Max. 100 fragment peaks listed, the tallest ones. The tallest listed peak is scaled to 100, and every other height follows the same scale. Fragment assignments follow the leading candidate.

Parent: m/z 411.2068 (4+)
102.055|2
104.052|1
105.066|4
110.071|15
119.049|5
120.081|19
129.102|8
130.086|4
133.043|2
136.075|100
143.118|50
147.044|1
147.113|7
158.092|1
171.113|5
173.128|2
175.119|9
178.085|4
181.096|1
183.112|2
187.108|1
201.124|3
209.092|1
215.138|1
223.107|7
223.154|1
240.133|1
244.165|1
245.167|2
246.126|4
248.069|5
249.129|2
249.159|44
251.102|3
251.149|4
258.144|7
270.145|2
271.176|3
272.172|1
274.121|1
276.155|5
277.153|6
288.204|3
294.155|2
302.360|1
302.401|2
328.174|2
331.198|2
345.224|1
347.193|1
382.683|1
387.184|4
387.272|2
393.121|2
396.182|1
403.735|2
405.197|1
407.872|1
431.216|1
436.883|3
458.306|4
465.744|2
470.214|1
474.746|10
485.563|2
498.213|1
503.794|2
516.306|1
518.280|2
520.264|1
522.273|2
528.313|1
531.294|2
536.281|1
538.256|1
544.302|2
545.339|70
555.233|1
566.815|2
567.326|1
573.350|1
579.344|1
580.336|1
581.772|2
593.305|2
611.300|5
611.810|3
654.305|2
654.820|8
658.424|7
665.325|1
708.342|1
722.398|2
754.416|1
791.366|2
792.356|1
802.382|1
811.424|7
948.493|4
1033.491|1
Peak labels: y1 at 147.113, y2 at 276.155, y3 at 405.197, y4 at 518.280, y5^2+ at 328.174, y6 at 754.416, y7 at 811.424, y8 at 948.493, y8^2+ at 474.746, y9^2+ at 531.294, y10^2+ at 611.300, y10^3+ at 407.872, y11^2+ at 654.820, y11^3+ at 436.883, b2 at 171.113, y1-H2O at 129.102, y1-NH3 at 130.086, y2-H2O at 258.144, y3-H2O at 387.184, y8-H2O^2+ at 465.744, a2 at 143.118, int. YS-CO at 223.107, int. IH-CO at 223.154, int. C[Carbamidomethyl]I-CO at 246.126, int. SC[Carbamidomethyl] at 248.069, int. IY-CO at 249.159, int. YS at 251.102, int. IH at 251.149, int. C[Carbamidomethyl]I at 274.121, int. IY at 277.153, int. HGV at 294.155, int. HGVH at 431.216, int. SC[Carbamidomethyl]IH at 498.213, E immonium at 102.055, H immonium at 110.071, C(cam) immonium at 133.043, Y immonium at 136.075, y10^2+ 13C at 611.810
Best hit: GIYSC[Carbamidomethyl]IHGVHIEEK, high
Elemental formula: C72H112N20O22S
Theoretical neutral mass: 1640.7981 Da
Precursor error: +0.0 ppm
Matched intensity: 63%
Bond coverage: 12 of 13
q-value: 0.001
Stretches of unproven order: G1-I2

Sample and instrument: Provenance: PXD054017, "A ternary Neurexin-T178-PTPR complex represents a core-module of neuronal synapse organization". The study covers Mus musculus and Rattus norvegicus. Recorded for this sample: material: brain membrane fraction; treatment: none (input membranes); method: Q Exactive HF-X, HCD top25. Proteolytic enzyme: trypsin. The fragments were produced by HCD.